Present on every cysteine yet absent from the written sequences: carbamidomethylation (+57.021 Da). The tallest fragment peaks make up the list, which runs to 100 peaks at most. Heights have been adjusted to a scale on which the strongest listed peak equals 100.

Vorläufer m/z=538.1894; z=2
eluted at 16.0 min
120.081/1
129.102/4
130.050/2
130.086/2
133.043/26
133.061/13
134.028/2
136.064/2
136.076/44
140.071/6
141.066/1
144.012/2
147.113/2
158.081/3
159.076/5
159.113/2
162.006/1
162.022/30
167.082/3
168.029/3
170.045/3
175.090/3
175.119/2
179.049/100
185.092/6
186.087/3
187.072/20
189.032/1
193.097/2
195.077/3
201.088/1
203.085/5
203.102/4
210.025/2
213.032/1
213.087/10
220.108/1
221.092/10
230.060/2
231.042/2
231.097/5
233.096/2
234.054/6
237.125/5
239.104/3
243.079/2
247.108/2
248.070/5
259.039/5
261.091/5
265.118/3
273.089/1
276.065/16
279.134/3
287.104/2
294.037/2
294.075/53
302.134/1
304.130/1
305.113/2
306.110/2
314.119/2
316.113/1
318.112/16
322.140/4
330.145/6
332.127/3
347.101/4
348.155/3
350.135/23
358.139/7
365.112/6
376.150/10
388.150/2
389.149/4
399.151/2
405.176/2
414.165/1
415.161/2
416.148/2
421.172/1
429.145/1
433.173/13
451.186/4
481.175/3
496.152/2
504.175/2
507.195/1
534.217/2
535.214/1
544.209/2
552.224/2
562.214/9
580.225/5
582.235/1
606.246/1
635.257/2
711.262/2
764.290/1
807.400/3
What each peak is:
y1 179.049
y2 294.075
immonium Y 136.076
immonium C(cam) 133.043
internal-YGE 350.135
internal-GE 187.072
internal-GEM 318.112
y2-H2O 276.065
b4-H2O 433.173
b3-H2O 376.150
internal-YG 221.092
b2-H2O 213.087
b5-H2O 562.214
y3 365.112
internal-EM 261.091
b2 231.097
internal-TY-CO 237.125
b5 580.225
internal-GE-CO 159.076
internal-MA 203.085
internal-GEMA 389.149
y3-H2O 347.101
a2 203.102
internal-TYG 322.140
b4 451.186
internal-MA-CO 175.090
internal-YGEM 481.175
internal-TY 265.118
internal-EMA 332.127
internal-EM-CO 233.096
y4 496.152
internal-TY-H2O 247.108
b6 711.262
internal-YG-CO 193.097
internal-EMA-H2O 314.119
internal-EM-H2O 243.079
internal-TYG-H2O 304.130
b7-H2O 764.290
Candidates, best first: {"ETYGEMADC": 0.99}
Modified residues: only the fixed ones
Molecular formula: C42H62N10O19S2
Calculated monoisotopic mass: 1074.3634 Da
Cleavages seen: 6 of 8
Organism: Homo sapiens
Measured neutral mass: 1074.364 Da
Cleavage: one end was not made by the enzyme

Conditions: Origin (species): Homo sapiens. Protease: trypsin. Tandem mass spectra were obtained on Q Exactive HF by means of HCD fragmentation.